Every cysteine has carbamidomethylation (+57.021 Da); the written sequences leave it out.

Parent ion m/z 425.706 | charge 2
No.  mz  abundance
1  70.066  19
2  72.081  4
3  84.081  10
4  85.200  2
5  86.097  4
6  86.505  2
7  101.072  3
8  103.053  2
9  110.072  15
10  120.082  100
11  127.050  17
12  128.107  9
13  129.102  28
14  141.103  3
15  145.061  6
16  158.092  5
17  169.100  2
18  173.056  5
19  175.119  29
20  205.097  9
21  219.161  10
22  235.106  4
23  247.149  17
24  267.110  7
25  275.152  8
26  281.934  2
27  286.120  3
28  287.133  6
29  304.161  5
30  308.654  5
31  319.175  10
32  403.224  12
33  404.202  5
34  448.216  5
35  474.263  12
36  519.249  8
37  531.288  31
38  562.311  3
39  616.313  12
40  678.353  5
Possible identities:
  GDFGAVER (99%)
Elemental formula: C36H55N11O13 | Intensity explained: 51% | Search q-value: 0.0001 | From protein: PTS system, mannose-specific IIC component (manM, A0A0H2UNA0) | Observed mass: 849.397 Da
What each peak is: 72.08 -> V immonium | 120.08 -> F immonium | 145.06 -> a2 | 158.09 -> y1-NH3 | 173.06 -> b2 | 175.12 -> y1 | 205.10 -> internal-FG | 287.13 -> y2-NH3 | 304.16 -> y2 | 403.22 -> y3 | 474.26 -> y4 | 531.29 -> y5 | 678.35 -> y6

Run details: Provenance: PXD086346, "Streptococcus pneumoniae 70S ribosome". Sample organism: Streptococcus pneumoniae TIGR4. Recorded for this sample: strain: TIGR4; material: purified 70S ribosome; genotype: wild type; extract: in-gel trypsin digest, three gel slices. The protease used was trypsin. Spectra were acquired on Q Exactive HF.